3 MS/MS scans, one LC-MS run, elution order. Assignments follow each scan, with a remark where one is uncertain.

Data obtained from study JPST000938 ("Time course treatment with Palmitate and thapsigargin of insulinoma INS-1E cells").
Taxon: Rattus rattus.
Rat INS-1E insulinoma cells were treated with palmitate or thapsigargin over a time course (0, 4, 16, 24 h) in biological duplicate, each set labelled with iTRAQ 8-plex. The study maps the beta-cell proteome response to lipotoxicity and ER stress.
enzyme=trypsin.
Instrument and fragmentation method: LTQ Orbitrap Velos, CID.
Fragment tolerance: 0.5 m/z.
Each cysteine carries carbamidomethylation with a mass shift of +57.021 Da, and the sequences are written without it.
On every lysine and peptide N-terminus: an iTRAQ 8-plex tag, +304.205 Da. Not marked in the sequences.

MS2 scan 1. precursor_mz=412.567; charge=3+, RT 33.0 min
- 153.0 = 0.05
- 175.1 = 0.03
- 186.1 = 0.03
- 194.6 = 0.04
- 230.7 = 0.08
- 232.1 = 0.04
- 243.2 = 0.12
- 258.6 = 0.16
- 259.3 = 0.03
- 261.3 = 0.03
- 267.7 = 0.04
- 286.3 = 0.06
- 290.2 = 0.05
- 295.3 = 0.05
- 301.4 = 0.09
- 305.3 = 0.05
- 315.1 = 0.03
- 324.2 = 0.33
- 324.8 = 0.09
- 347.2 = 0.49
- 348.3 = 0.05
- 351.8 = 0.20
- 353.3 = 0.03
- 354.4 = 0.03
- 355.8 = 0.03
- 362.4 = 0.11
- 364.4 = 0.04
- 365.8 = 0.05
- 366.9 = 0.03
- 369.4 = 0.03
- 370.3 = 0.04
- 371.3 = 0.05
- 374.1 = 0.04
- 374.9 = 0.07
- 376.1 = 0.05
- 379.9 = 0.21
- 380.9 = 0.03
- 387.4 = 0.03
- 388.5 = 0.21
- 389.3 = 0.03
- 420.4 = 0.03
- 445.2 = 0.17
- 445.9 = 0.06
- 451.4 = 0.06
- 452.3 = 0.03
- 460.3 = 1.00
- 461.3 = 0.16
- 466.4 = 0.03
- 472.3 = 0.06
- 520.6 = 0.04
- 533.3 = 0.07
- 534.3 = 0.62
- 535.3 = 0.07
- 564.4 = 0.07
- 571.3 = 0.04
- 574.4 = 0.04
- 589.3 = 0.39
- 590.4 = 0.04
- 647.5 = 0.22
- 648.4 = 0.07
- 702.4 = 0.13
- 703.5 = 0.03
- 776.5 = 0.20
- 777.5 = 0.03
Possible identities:
1. TQLEIN[Deamidated]GR (fairly confident)
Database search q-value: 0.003 | Stretches of unproven order: T1-Q2, N6-G7
What each peak is:
- 153.0 = 0.05 <unassigned>
- 175.1 = 0.03 <y1>
- 186.1 = 0.03 <unassigned>
- 194.6 = 0.04 <unassigned>
- 230.7 = 0.08 <y4++>
- 232.1 = 0.04 <unassigned>
- 243.2 = 0.12 <unassigned>
- 258.6 = 0.16 <unassigned>
- 259.3 = 0.03 <unassigned>
- 261.3 = 0.03 <unassigned>
- 267.7 = 0.04 <unassigned>
- 286.3 = 0.06 <unassigned>
- 290.2 = 0.05 <unassigned>
- 295.3 = 0.05 <y5++>
- 301.4 = 0.09 <unassigned>
- 305.3 = 0.05 <unassigned>
- 315.1 = 0.03 <unassigned>
- 324.2 = 0.33 <b3++>
- 324.8 = 0.09 <unassigned>
- 347.2 = 0.49 <y3>
- 348.3 = 0.05 <unassigned>
- 351.8 = 0.20 <y6++>
- 353.3 = 0.03 <unassigned>
- 354.4 = 0.03 <unassigned>
- 355.8 = 0.03 <unassigned>
- 362.4 = 0.11 <unassigned>
- 364.4 = 0.04 <unassigned>
- 365.8 = 0.05 <unassigned>
- 366.9 = 0.03 <unassigned>
- 369.4 = 0.03 <unassigned>
- 370.3 = 0.04 <unassigned>
- 371.3 = 0.05 <unassigned>
- 374.1 = 0.04 <unassigned>
- 374.9 = 0.07 <unassigned>
- 376.1 = 0.05 <unassigned>
- 379.9 = 0.21 <b4-H2O++>
- 380.9 = 0.03 <unassigned>
- 387.4 = 0.03 <unassigned>
- 388.5 = 0.21 <unassigned>
- 389.3 = 0.03 <unassigned>
- 420.4 = 0.03 <unassigned>
- 445.2 = 0.17 <b5++>
- 445.9 = 0.06 <unassigned>
- 451.4 = 0.06 <unassigned>
- 452.3 = 0.03 <unassigned>
- 460.3 = 1.00 <y4>
- 461.3 = 0.16 <y4 13C>
- 466.4 = 0.03 <unassigned>
- 472.3 = 0.06 <unassigned>
- 520.6 = 0.04 <unassigned>
- 533.3 = 0.07 <unassigned>
- 534.3 = 0.62 <b2>
- 535.3 = 0.07 <b2 13C>
- 564.4 = 0.07 <unassigned>
- 571.3 = 0.04 <unassigned>
- 574.4 = 0.04 <unassigned>
- 589.3 = 0.39 <y5>
- 590.4 = 0.04 <y5 13C>
- 647.5 = 0.22 <b3>
- 648.4 = 0.07 <b3 13C>
- 702.4 = 0.13 <y6>
- 703.5 = 0.03 <y6 13C>
- 776.5 = 0.20 <b4>
- 777.5 = 0.03 <b4 13C>

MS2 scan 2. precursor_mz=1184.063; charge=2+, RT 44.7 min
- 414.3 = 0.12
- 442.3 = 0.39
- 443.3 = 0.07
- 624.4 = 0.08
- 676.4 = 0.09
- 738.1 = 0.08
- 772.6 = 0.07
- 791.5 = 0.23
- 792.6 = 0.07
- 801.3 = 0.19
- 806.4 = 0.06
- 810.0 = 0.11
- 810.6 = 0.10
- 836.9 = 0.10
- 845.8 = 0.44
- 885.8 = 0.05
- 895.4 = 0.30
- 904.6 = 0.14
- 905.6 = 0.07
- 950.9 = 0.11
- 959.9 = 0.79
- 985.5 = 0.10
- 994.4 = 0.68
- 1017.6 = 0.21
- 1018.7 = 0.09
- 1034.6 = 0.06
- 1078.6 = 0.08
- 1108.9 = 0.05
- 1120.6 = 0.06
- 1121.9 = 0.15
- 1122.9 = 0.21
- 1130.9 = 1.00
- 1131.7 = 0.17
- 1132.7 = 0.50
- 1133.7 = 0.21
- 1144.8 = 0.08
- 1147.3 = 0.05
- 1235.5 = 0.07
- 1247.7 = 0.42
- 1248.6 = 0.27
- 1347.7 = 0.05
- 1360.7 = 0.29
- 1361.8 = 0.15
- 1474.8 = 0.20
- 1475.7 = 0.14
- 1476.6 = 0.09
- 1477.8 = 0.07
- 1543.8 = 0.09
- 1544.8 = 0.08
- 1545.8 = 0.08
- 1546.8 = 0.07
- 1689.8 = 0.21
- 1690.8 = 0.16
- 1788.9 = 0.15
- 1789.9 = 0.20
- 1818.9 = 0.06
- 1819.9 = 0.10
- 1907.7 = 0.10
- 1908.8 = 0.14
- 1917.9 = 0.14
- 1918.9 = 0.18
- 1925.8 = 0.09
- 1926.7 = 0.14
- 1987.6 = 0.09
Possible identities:
1. HPHDIIDDINSGAVECP[Oxidation]AS (leaning)
What each peak is:
- 414.3 = 0.12 <a1>
- 442.3 = 0.39 <b1>
- 443.3 = 0.07 <b1 13C>
- 624.4 = 0.08 <unassigned>
- 676.4 = 0.09 <b3>
- 738.1 = 0.08 <b10++>
- 772.6 = 0.07 <b11-H2O++>
- 791.5 = 0.23 <b4>
- 792.6 = 0.07 <b4 13C>
- 801.3 = 0.19 <unassigned>
- 806.4 = 0.06 <y8>
- 810.0 = 0.11 <b12++>
- 810.6 = 0.10 <unassigned>
- 836.9 = 0.10 <unassigned>
- 845.8 = 0.44 <b13++>
- 885.8 = 0.05 <unassigned>
- 895.4 = 0.30 <b14++>
- 904.6 = 0.14 <b5>
- 905.6 = 0.07 <b5 13C>
- 950.9 = 0.11 <unassigned>
- 959.9 = 0.79 <b15++>
- 985.5 = 0.10 <unassigned>
- 994.4 = 0.68 <unassigned>
- 1017.6 = 0.21 <b6>
- 1018.7 = 0.09 <b6 13C>
- 1034.6 = 0.06 <unassigned>
- 1078.6 = 0.08 <unassigned>
- 1108.9 = 0.05 <unassigned>
- 1120.6 = 0.06 <y11>
- 1121.9 = 0.15 <unassigned>
- 1122.9 = 0.21 <unassigned>
- 1130.9 = 1.00 <unassigned>
- 1131.7 = 0.17 <unassigned>
- 1132.7 = 0.50 <b7>
- 1133.7 = 0.21 <b7 13C>
- 1144.8 = 0.08 <unassigned>
- 1147.3 = 0.05 <unassigned>
- 1235.5 = 0.07 <y12>
- 1247.7 = 0.42 <b8>
- 1248.6 = 0.27 <b8 13C>
- 1347.7 = 0.05 <unassigned>
- 1360.7 = 0.29 <b9>
- 1361.8 = 0.15 <b9 13C>
- 1474.8 = 0.20 <b10>
- 1475.7 = 0.14 <b10 13C>
- 1476.6 = 0.09 <unassigned>
- 1477.8 = 0.07 <unassigned>
- 1543.8 = 0.09 <b11-H2O>
- 1544.8 = 0.08 <unassigned>
- 1545.8 = 0.08 <unassigned>
- 1546.8 = 0.07 <unassigned>
- 1689.8 = 0.21 <b13>
- 1690.8 = 0.16 <b13 13C>
- 1788.9 = 0.15 <b14>
- 1789.9 = 0.20 <b14 13C>
- 1818.9 = 0.06 <unassigned>
- 1819.9 = 0.10 <unassigned>
- 1907.7 = 0.10 <unassigned>
- 1908.8 = 0.14 <y18-NH3>
- 1917.9 = 0.14 <b15>
- 1918.9 = 0.18 <b15 13C>
- 1925.8 = 0.09 <y18>
- 1926.7 = 0.14 <unassigned>
- 1987.6 = 0.09 <unassigned>

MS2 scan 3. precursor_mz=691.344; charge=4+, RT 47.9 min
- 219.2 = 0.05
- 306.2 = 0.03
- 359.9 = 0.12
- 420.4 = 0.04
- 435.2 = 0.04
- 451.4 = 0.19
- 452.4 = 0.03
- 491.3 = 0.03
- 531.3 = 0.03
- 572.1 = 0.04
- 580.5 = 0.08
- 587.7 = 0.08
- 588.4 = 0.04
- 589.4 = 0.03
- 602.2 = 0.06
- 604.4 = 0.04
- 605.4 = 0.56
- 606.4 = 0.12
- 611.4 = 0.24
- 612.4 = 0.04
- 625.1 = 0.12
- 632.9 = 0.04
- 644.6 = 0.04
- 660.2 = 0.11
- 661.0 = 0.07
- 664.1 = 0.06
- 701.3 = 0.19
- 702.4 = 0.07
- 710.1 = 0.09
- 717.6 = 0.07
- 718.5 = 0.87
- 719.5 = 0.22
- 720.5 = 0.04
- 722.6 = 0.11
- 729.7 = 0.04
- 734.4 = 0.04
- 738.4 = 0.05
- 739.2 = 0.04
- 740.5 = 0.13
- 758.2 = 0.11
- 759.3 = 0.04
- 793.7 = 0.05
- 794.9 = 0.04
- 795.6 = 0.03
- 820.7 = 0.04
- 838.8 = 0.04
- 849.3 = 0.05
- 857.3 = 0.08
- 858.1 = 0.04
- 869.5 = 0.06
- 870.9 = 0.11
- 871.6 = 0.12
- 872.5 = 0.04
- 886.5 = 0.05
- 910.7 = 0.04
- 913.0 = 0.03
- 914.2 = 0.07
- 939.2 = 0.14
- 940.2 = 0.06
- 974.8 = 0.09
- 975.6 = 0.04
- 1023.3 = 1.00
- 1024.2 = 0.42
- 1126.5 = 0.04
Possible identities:
1. DANLPAGSM[Oxidation]AAVGLSW[Dioxidation]EECK (fairly confident)
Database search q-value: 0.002 | Stretches of unproven order: S8-M9, L14-W16
What each peak is:
- 219.2 = 0.05 <unassigned>
- 306.2 = 0.03 <y2++>
- 359.9 = 0.12 <b4++>
- 420.4 = 0.04 <b1>
- 435.2 = 0.04 <y4++>
- 451.4 = 0.19 <y1>
- 452.4 = 0.03 <y1 13C>
- 491.3 = 0.03 <b2>
- 531.3 = 0.03 <unassigned>
- 572.1 = 0.04 <unassigned>
- 580.5 = 0.08 <unassigned>
- 587.7 = 0.08 <unassigned>
- 588.4 = 0.04 <unassigned>
- 589.4 = 0.03 <unassigned>
- 602.2 = 0.06 <unassigned>
- 604.4 = 0.04 <unassigned>
- 605.4 = 0.56 <b3>
- 606.4 = 0.12 <b3 13C>
- 611.4 = 0.24 <y2>
- 612.4 = 0.04 <y2 13C>
- 625.1 = 0.12 <b10++>
- 632.9 = 0.04 <unassigned>
- 644.6 = 0.04 <unassigned>
- 660.2 = 0.11 <b11++>
- 661.0 = 0.07 <unassigned>
- 664.1 = 0.06 <unassigned>
- 701.3 = 0.19 <unassigned>
- 702.4 = 0.07 <unassigned>
- 710.1 = 0.09 <b12++>
- 717.6 = 0.07 <unassigned>
- 718.5 = 0.87 <b4>
- 719.5 = 0.22 <b4 13C>
- 720.5 = 0.04 <unassigned>
- 722.6 = 0.11 <y9++>
- 729.7 = 0.04 <unassigned>
- 734.4 = 0.04 <unassigned>
- 738.4 = 0.05 <b13++>
- 739.2 = 0.04 <unassigned>
- 740.5 = 0.13 <y3>
- 758.2 = 0.11 <y10++>
- 759.3 = 0.04 <unassigned>
- 793.7 = 0.05 <y11++>
- 794.9 = 0.04 <unassigned>
- 795.6 = 0.03 <unassigned>
- 820.7 = 0.04 <unassigned>
- 838.8 = 0.04 <unassigned>
- 849.3 = 0.05 <unassigned>
- 857.3 = 0.08 <unassigned>
- 858.1 = 0.04 <unassigned>
- 869.5 = 0.06 <unassigned>
- 870.9 = 0.11 <unassigned>
- 871.6 = 0.12 <unassigned>
- 872.5 = 0.04 <unassigned>
- 886.5 = 0.05 <b6>
- 910.7 = 0.04 <y13++>
- 913.0 = 0.03 <unassigned>
- 914.2 = 0.07 <unassigned>
- 939.2 = 0.14 <y14++>
- 940.2 = 0.06 <unassigned>
- 974.8 = 0.09 <y15++>
- 975.6 = 0.04 <unassigned>
- 1023.3 = 1.00 <y16++>
- 1024.2 = 0.42 <unassigned>
- 1126.5 = 0.04 <unassigned>